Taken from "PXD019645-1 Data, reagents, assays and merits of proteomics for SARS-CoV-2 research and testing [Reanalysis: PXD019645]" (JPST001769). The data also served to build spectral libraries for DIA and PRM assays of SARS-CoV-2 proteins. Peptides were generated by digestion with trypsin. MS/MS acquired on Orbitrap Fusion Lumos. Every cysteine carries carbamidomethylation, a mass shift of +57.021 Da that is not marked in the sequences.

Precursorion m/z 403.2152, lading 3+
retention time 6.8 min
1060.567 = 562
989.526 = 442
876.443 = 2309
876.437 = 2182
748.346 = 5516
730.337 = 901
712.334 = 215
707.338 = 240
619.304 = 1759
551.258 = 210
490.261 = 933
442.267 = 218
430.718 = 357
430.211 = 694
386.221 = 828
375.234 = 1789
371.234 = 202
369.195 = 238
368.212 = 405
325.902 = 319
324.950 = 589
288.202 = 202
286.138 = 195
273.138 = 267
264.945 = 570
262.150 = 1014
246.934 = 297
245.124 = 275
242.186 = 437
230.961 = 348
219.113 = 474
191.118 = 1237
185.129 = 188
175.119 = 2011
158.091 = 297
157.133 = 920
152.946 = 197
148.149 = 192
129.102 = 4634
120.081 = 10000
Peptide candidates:
  FALKEEDISR (0.99)
Mods: none
Calculated monoisotopic mass: 1206.6245 Da
Bonds covered: 9 of 9
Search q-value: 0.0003
Measured neutral mass: 1206.624 Da
Interpreted peaks: imm F at 120.08; y6 at 748.35; y7 at 876.44; y1 at 175.12; y3 at 375.23; y5 at 619.30; a2 at 191.12; y2 at 262.15; y4 at 490.26; int. AL-CO at 157.13; y6-H2O at 730.34; y7-NH3 2+ at 430.21; y9 at 1060.57; b2 at 219.11; y8 at 989.53; int. LK at 242.19; y1-NH3 at 158.09; y2-NH3 at 245.12; int. ALKE at 442.27; int. AL at 185.13